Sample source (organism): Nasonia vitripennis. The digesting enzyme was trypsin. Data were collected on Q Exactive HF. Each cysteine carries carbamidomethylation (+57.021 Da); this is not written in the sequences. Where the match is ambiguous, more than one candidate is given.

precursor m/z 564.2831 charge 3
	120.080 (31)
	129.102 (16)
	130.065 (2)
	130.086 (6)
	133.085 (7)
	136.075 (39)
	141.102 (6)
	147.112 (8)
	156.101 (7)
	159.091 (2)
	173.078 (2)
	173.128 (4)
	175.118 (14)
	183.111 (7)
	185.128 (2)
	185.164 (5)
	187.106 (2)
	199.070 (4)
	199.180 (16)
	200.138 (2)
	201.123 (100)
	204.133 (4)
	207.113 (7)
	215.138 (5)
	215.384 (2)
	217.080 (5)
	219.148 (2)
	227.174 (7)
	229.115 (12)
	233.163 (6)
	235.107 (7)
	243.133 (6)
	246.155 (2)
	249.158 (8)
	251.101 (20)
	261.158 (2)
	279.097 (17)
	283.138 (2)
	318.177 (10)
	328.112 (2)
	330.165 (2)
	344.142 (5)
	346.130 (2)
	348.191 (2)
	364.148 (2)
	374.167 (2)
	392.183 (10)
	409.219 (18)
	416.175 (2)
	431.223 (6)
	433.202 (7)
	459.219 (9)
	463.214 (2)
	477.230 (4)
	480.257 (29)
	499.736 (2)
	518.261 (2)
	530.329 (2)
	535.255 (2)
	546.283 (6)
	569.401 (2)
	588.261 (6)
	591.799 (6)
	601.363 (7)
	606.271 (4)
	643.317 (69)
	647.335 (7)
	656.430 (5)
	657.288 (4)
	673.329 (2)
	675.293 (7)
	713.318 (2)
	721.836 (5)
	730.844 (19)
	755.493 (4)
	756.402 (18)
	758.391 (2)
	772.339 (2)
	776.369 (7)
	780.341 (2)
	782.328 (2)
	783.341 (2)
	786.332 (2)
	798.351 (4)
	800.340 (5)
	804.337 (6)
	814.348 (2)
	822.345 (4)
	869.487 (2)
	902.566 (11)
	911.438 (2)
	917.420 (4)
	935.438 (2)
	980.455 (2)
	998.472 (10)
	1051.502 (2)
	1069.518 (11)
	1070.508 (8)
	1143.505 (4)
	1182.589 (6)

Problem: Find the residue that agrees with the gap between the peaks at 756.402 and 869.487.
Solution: That is a gap of 113.085, so it matches leucine or isoleucine (L/I) (residue mass 113.084).

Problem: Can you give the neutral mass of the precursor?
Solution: (m/z − 1.00728) × 3 = 1689.827 Da.

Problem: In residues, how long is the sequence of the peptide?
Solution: 14 amino acid residues.

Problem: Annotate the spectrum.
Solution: 175.12: y1 +R, 246.16: y2 +A, 409.22: y3 +Y, 480.26: y4 +A, 643.32: y5 +Y, 756.40: y6 +I, 869.49: y7 +L, 217.08: b2 +ES, 364.15: b3 +F, 477.23: b4 +I, 606.27: b5 +E, 822.35: b7 +SE, 935.44: b8 +L, 199.07: b2-H2O, 459.22: b4-H2O, 588.26: b5-H2O, 675.29: b6-H2O, 804.34: b7-H2O, 917.42: b8-H2O, 330.17: IES internal, 348.19: SFI internal, 120.08: F immonium, 136.08: Y immonium

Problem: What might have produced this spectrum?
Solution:
#1 ESFIESELIYAYAR, 0.99

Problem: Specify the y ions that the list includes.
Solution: y1, y2, y3, y4, y5, y6 and y7.